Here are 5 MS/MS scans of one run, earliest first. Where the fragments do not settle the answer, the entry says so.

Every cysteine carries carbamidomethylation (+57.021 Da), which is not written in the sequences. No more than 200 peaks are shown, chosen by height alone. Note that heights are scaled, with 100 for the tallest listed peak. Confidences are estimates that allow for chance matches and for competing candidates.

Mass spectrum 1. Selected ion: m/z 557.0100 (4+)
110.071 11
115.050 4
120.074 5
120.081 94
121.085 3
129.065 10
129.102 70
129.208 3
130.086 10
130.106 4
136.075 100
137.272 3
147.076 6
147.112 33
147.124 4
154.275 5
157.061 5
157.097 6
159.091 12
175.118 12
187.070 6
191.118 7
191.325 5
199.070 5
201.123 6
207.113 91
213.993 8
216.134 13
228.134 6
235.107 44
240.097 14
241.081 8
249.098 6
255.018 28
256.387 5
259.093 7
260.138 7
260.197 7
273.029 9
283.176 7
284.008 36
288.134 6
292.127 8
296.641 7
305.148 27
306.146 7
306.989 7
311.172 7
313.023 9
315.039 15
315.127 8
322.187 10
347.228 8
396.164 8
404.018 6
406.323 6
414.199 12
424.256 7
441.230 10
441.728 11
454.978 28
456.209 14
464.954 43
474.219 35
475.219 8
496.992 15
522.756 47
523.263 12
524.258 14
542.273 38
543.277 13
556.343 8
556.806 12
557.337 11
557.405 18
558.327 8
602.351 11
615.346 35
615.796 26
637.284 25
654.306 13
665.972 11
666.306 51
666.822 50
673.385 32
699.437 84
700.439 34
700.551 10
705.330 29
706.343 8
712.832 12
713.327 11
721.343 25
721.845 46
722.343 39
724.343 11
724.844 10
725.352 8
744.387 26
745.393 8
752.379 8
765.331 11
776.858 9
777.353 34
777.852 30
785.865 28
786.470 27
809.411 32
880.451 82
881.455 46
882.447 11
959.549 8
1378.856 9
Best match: SKEEYQQTWYHEGPNSLK at M+1
Match confidence: 80%
Not ruled out: SKEEYQQ[Deamidated]TWYHEGPNSLK (prob. 5%)
A deamidated peptide is hard to tell from a heavier isotope of the unmodified one.
Peak assignments under the best match: Y immonium 136.08, y1-18 129.10, y9(2+) 522.76, y12-18(2+)+i 721.85, y12-18(2+)+2i 722.34, b4 474.22, y6 615.35, y1 147.11, y13-17(2+) 785.87, y10(2+) 615.80, y7 744.39, b5 637.28, y12-18(2+) 721.34, b4-18 456.21, b2 216.13, W immonium 159.09, H immonium 110.07, y8(2+)+i 441.73, y8(2+) 441.23, y1-17 130.09, b4+i 475.22, y7+i 745.39, y3 347.23, y2 260.20, y1-18+i 130.11

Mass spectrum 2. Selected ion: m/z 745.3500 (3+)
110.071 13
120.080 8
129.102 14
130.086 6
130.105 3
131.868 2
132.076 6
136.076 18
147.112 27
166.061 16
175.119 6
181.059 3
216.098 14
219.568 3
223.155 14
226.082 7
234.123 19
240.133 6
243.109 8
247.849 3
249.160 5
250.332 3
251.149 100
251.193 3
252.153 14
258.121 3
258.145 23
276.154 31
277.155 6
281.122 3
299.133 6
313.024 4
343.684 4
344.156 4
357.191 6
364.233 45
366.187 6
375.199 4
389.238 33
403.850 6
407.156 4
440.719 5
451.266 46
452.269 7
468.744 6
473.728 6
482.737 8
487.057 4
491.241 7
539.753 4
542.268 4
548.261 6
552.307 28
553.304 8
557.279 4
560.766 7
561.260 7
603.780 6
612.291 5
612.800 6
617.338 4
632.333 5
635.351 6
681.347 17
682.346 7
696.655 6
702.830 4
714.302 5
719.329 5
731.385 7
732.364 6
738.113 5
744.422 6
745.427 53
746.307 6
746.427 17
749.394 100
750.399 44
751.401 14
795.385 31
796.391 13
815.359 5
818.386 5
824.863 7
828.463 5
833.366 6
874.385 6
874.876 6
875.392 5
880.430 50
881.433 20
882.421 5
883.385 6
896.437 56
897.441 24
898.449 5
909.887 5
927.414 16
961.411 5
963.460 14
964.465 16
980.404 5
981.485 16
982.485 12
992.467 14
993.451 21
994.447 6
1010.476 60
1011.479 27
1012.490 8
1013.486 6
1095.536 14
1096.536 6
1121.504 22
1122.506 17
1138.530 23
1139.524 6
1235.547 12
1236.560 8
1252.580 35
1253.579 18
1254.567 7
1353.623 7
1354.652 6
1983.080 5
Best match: LHISPSNMTNQNTNEYLEK at M+1
Match confidence: 90%
Peak assignments: b7 749.39, b2 251.15, y8 1010.48, y7 896.44, b8 880.43, b4 451.27, b3 364.23, b7+i 750.40, y10 1252.58, y3 389.24, y6 795.39, y2 276.15, y4 552.31, y8+i 1011.48, y1 147.11, y7+i 897.44, y2-18 258.15, y9 1138.53, y9-17 1121.50, y8-17 993.45, b8+i 881.43, y10+i 1253.58, Y immonium 136.08, y5 681.35, y9-17+i 1122.51, b9 981.49, b9-17 964.47, int TN 216.10, b9-18 963.46, y1-18 129.10, a2 223.16, b10 1095.54, b7+2i 751.40, b2+i 252.15, y8-18 992.47, H immonium 110.07, y6+i 796.39, b9+i 982.49, y10-17 1235.55, int NQ 243.11, b9-17(2+) 482.74, y8+2i 1012.49, y10-17+i 1236.56, b9(2+) 491.24, y9-18(2+) 560.77, y9-17(2+) 561.26, b7-18 731.39, y5+i 682.35, b4+i 452.27, y11 1353.62, y9+i 1139.52, y1-17 130.09, int YL 277.16, b10(2+) 548.26, y15-17(2+) 883.39, b7-18(2+) 366.19, int PSN 299.13, y8+3i 1013.49, b7-17 732.36, y8-17+i 994.45, b6 635.35, b11-17(2+) 603.78, b10+i 1096.54, b11(2+) 612.29, b8(2+) 440.72, y7+2i 898.45, int YL-28 249.16, b6-18 617.34, int NEY 407.16, b10-17(2+) 539.75, b7(2+) 375.20, int TNQ 344.16, int PSN-18 281.12, y1-18+i 130.11

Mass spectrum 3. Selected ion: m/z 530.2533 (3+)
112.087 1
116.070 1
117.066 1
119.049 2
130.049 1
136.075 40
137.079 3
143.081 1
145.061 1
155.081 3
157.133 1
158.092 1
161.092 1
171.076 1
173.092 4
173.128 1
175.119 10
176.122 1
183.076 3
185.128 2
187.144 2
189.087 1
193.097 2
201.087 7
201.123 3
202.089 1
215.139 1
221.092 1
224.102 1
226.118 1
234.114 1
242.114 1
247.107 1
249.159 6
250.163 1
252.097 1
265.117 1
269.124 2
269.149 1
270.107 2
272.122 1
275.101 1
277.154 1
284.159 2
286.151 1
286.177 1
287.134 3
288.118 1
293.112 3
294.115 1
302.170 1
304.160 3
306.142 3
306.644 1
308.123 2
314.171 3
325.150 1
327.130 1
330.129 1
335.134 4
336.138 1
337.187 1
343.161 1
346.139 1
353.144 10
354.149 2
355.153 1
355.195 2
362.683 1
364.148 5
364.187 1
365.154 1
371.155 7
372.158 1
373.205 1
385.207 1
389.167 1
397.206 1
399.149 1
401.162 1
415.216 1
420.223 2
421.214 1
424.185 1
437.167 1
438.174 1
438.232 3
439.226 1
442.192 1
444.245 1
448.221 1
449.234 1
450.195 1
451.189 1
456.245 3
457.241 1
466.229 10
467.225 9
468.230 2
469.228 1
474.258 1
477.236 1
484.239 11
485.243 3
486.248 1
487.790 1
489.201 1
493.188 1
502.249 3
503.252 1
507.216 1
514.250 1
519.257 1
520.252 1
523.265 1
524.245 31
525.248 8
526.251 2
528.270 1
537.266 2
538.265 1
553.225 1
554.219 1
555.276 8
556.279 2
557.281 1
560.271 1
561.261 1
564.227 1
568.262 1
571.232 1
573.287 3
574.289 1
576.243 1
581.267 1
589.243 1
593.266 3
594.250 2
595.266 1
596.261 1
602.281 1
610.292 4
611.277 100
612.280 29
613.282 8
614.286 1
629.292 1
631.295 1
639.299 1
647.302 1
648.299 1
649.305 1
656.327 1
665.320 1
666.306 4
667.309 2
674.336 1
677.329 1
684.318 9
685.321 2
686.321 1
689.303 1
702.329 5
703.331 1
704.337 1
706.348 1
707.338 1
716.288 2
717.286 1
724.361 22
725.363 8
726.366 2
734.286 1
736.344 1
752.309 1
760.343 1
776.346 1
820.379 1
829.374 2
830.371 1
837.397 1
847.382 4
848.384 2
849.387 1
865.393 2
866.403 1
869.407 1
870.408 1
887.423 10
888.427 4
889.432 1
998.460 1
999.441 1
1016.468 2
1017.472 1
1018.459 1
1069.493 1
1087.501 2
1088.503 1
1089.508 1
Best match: EASTIAEYISGYQ[Deamidated]R
Match confidence: 99%
Peak assignments: y5 611.28, Y immonium 136.08, y4 524.25, y5+i 612.28, y6 724.36, b5-18 484.24, y7 887.42, y1 175.12, y3 467.23, b7-18 684.32, b6-18 555.28, y6+i 725.36, y4+i 525.25, y5+2i 613.28, b4-18 371.16, b2 201.09, int YI-28 249.16, int AEY 364.15, b7 702.33, y7+i 888.43, a2 173.09, b8-18 847.38, b5 502.25, Y immonium+i 137.08, y2 304.16, y5-18 593.27, int EY 293.11, b5-18+i 485.24, int IS 201.12, y5(2+) 306.14, y2-17 287.13, b6 573.29, b2-18 183.08, int IAE 314.17, y5-17 594.25, b6-18+i 556.28, y8 1016.47, b7-18+i 685.32, y6+2i 726.37, y9 1087.50, y3+i 468.23, y4+2i 526.25, int STI-18 284.16, b3-18 270.11, int TI-28 187.14, b8 865.39, int IA 185.13, int SGY 308.12, b8-18+i 848.38, int GY-28 193.10, y4-17 507.22, b7+i 703.33, int YI 277.15, int EY-28 265.12, int SGYQ[Deamidated] 437.17, int ST-18 171.08, y3-17 450.20, y7+2i 889.43, b4-18+i 372.16, a5 474.26, int ASTI 373.21, y8+i 1017.47, int SG 145.06, int IAEY 477.24, int TI 215.14, int YIS 364.19, y6-18 706.35, int TIAE 415.22, y6(2+) 362.68, b5+i 503.25, y5+3i 614.29, b4 389.17, y9+i 1088.50, a7 674.34, y1-17 158.09, int GY 221.09, y5(2+)+i 306.64, int ST-28 161.09, y7-18 869.41, int YI-28+i 250.16, int ST 189.09, b5-18+2i 486.25, int STI 302.17, int IS-28 173.13, b3 288.12, y8-18 998.46, y6-17 707.34, b2+i 202.09, b8+i 866.40, y9+2i 1089.51, int SG-28 117.07, y7-18+i 870.41, b7-18+2i 686.32, int TIA 286.18, y2-18 286.15, b6+i 574.29, y3(2+) 234.11, b8-18+2i 849.39, y1+i 176.12, int SGYQ[Deamidated]+i 438.17, a8 837.40, y8-17 999.44, b6-18+2i 557.28, R-17 immonium 112.09, int EY-18 275.10, int AEY-18 346.14, int IA-28 157.13, int AEY+i 365.15, y9-18 1069.49, b7+2i 704.34, int EY+i 294.12

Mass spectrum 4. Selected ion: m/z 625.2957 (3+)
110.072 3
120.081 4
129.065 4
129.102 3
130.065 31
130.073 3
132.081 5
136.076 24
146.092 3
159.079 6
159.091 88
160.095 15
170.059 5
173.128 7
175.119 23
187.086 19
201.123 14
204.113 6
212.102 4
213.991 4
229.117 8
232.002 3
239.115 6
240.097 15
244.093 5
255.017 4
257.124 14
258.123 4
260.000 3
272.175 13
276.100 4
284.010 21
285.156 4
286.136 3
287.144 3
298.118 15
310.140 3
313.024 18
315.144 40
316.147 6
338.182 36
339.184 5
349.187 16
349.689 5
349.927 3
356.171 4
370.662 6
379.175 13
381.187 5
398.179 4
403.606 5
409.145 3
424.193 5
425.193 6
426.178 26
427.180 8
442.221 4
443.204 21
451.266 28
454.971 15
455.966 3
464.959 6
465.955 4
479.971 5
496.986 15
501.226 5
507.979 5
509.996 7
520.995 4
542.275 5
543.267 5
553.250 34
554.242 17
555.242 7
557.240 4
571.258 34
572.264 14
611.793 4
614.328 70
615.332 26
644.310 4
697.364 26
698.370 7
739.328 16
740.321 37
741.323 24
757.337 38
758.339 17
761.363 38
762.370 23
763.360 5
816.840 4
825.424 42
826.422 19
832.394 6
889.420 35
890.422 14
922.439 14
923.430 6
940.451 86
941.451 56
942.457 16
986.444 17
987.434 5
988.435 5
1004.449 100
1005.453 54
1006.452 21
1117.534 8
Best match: QQWQWIDGAM[Oxidation]YLYR
Match confidence: 99%
Peak assignments: y8 1004.45, W immonium 159.09, y8-64 940.45, y4 614.33, y8-64+i 941.45, y8+i 1005.45, y7-64 825.42, int QW 315.14, y5 761.36, b5 757.34, b5-17 740.32, y2 338.18, y7 889.42, b4-18 553.25, b4 571.26, y3 451.27, y4+i 615.33, y5-64 697.36, b3-17 426.18, b5-17+i 741.32, Y immonium 136.08, y1 175.12, y5+i 762.37, y8+2i 1006.45, b3 443.20, y7-64+i 826.42, y8-18 986.44, b5+i 758.34, b5-18 739.33, y8-64+2i 942.46, y5-64(2+) 349.19, b2-17 240.10, W immonium+i 160.10, b4+i 572.26, y7+i 890.42, b2 257.12, int ID-28 201.12, b3-17+i 427.18, y9 1117.53, int ID 229.12, y5-64+i 698.37, b3-18 425.19, b2-18 239.12, int QW+i 316.15, y6 832.39, int DGA 244.09, int WQW 501.23, y5-64(2+)+i 349.69, y2+i 339.18, a4 543.27, y5(2+) 381.19, int GA 129.07, int GAM[Oxidation] 276.10

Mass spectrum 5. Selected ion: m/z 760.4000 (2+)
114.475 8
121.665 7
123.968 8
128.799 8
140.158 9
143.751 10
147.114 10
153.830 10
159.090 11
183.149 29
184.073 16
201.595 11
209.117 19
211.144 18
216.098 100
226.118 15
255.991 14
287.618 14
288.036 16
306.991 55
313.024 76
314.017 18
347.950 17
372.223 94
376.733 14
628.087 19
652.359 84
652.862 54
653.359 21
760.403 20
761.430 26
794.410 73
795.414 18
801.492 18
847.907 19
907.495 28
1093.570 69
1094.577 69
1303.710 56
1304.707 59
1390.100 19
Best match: SQPIWIGLHDPQK at M+1
Match confidence: 90%
Peak assignments: b2 216.10, y3 372.22, y11(2+) 652.36, y7 794.41, y9 1093.57, y9+i 1094.58, y11+i 1304.71, y11 1303.71, y11(2+)+i 652.86, int PI-28 183.15, y8 907.50, y11(2+)+2i 653.36, y7+i 795.41, int PI 211.14, int QP 226.12, W immonium 159.09, y1 147.11

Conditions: The biological material was derived from Homo sapiens. The protease used was trypsin. Ions fragmented via HCD.